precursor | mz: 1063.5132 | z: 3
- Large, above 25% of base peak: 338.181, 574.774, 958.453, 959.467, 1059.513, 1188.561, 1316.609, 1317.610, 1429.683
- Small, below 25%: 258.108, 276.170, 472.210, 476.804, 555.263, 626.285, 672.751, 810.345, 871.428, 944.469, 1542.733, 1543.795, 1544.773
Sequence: TNQQTAGLEIMEQMALLQETSYEQLYR (0.90)
Mods: none
Elemental formula: C136H218N36O48S2
Calculated monoisotopic mass: 3187.5166 Da
Precursor neutral mass: 3187.518 Da
Fragment annotation:
258.108	int EQ
338.181	y2
472.210	b4
555.263	b5-H2O
626.285	b6-H2O
871.428	y6
958.453	y7
1059.513	y8
1188.561	y9
1316.609	b12
1317.610	b12 13C
1429.683	y11

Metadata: The sample analysed here came from Xenopus laevis. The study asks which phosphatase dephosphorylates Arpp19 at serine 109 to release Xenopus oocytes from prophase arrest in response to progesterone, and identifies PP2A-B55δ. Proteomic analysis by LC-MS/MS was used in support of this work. Digestion protease: trypsin. MS/MS acquired on Q Exactive Plus.